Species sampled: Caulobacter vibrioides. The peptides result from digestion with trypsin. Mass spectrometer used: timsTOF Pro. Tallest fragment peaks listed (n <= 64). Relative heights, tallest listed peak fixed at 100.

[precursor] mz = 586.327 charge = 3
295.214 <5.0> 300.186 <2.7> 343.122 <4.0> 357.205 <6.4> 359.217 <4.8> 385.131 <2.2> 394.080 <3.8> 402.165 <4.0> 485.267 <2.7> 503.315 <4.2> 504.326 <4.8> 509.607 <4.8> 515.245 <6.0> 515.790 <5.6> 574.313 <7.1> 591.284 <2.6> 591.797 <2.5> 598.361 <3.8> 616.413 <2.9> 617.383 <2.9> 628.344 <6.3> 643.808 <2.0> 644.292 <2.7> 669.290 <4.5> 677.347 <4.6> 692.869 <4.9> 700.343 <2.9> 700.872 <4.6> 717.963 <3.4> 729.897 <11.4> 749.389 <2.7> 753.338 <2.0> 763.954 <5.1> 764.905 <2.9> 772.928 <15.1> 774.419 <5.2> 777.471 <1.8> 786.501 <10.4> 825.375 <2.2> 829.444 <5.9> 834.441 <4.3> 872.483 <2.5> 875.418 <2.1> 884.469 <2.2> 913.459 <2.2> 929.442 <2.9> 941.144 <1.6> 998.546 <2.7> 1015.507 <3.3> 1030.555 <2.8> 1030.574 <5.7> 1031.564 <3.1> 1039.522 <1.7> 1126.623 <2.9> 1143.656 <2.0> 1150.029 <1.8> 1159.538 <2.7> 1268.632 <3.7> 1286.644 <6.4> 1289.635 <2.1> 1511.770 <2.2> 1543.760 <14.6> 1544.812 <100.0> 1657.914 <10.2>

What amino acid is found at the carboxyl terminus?
Lysine, i.e. K.

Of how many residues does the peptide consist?
Residue count: 16.

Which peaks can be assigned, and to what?
503.32  y4
786.50  y7
1030.57  y9
515.79  y9^2
1143.66  y10
700.87  y12^2
1544.81  y14
1657.91  y15
829.44  y15^2
300.19  b3
357.21  b4
485.27  b5
749.39  b14^2
1126.62  y10-NH3
628.34  y11-NH3^2

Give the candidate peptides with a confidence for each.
{"VISGQEIEDGLIKDIK": "confident"}

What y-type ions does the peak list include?
y4, y7, y9, y10, y12, y14 and y15.

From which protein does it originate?
TonB-dependent hemoglobin/transferrin/lactoferrin family receptor (CA606_08665, A0A290MXS5), residues 59 to 74; the same sequence is also encoded elsewhere (other genes: 1).

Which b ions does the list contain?
b3, b4, b5 and b14.